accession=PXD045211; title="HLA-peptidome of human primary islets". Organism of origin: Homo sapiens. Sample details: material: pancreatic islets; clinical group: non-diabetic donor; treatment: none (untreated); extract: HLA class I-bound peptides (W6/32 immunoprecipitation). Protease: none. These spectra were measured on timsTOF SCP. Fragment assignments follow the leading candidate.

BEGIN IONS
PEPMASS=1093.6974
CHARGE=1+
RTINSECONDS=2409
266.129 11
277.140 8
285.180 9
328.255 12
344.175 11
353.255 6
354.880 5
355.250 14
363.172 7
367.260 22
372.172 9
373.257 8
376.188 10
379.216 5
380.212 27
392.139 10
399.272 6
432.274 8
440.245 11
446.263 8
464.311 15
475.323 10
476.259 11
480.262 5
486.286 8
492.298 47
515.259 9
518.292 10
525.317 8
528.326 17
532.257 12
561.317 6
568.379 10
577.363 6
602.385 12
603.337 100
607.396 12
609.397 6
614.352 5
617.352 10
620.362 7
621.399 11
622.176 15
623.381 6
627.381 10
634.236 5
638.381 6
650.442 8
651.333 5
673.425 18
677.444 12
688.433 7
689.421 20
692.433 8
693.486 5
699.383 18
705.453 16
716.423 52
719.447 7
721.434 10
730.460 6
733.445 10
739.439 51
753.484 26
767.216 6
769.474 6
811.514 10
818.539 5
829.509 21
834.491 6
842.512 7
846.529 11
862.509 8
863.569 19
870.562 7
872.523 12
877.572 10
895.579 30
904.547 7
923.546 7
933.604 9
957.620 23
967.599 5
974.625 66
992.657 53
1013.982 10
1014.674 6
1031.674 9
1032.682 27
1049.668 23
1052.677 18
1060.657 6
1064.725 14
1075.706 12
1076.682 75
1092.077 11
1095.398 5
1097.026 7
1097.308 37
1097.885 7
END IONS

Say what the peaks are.
y5 (602.385), y6 (739.439), b4 (492.298), b5 (620.362), b6 (733.445), b7 (846.529), b8 (974.625), y6-H2O (721.434), b5-NH3 (603.337), b6-NH3 (716.423), b7-NH3 (829.509), a4 (464.311), a6 (705.453), a7 (818.539)

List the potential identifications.
VVRHQLLKT (prob. 99%)

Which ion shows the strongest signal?
At m/z 603.337: b5-NH3, corresponding to the first 5 residues (VVRHQ), charge 1+ after loss of ammonia.

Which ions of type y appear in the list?
y5 and y6.